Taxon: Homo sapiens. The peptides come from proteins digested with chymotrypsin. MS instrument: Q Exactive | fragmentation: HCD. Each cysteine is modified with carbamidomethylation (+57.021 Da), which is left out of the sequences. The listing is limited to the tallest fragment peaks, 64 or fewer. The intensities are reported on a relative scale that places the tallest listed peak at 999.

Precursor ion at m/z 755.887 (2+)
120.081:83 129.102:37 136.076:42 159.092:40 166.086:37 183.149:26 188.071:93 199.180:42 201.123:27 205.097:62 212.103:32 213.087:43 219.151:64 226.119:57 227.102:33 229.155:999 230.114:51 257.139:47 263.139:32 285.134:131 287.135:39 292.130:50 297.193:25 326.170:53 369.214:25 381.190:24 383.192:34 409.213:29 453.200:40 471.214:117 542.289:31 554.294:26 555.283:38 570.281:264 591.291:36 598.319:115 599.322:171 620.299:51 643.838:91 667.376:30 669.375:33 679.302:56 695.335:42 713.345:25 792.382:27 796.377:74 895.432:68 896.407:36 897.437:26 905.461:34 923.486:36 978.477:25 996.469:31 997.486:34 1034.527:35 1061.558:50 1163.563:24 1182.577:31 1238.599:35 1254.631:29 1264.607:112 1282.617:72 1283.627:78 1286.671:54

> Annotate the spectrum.
Imm-F (120.081), Imm-W (159.092), int(VT) (201.123), int(TQ-H2O) (212.103), int(PE) (227.102), y2 (229.155), int(TQ) (230.114), a2 (257.139), b2 (285.134), int(TQG) (287.135), int(VPE) (326.170), y4-H2O (369.214), b3-H2O (453.200), b3 (471.214), a4 (542.289), b4 (570.281), b10(2+) (591.291), y6-H2O (598.319), b6 (796.377), y9-H2O (923.486), b8-H2O (978.477), b10-H2O (1163.563), a11 (1254.631), b11-H2O (1264.607), b11 (1282.617), b11+i (1283.627)

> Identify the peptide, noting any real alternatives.
HFWVPEVTQGTPL
Conf.: 0.99